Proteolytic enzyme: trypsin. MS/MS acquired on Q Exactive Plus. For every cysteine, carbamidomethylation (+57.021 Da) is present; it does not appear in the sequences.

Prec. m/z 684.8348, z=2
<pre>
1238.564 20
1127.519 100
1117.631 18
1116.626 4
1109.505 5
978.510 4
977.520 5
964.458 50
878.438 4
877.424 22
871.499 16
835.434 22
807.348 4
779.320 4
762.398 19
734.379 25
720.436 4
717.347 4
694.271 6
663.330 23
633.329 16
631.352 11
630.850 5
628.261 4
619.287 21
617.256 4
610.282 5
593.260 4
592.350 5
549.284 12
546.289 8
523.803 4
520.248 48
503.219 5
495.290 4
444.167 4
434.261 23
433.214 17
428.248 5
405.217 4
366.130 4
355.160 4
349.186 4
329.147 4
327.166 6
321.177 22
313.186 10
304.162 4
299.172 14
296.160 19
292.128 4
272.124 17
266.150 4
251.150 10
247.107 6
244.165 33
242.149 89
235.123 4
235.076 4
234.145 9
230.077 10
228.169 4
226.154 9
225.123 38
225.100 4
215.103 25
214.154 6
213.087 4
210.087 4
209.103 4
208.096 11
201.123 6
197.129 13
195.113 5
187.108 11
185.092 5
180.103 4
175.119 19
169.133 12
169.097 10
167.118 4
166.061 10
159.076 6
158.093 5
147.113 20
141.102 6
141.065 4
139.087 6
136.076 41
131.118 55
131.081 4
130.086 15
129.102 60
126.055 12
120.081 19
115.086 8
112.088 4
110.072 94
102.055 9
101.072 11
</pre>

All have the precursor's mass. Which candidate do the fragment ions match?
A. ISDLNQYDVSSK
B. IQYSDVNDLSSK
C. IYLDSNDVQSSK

Selected: B, IQYSDVNDLSSK.

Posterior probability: 0.99
What each peak is: 147.113 [y1] | 234.145 [y2] | 321.177 [y3] | 434.261 [y4] | 549.284 [y5] | 663.330 [y6] | 762.398 [y7] | 877.424 [y8] | 964.458 [y9] | 1127.519 [y10] | 242.149 [b2] | 405.217 [b3] | 129.102 [y1-H2O] | 130.086 [y1-NH3] | 1109.505 [y10-H2O] | 619.287 [y11-H2O++] | 225.123 [b2-NH3] | 214.154 [a2] | 329.147 [int(DVN)] | 366.130 [int(YSD)] | 101.072 [immonium Q] | 136.076 [immonium Y]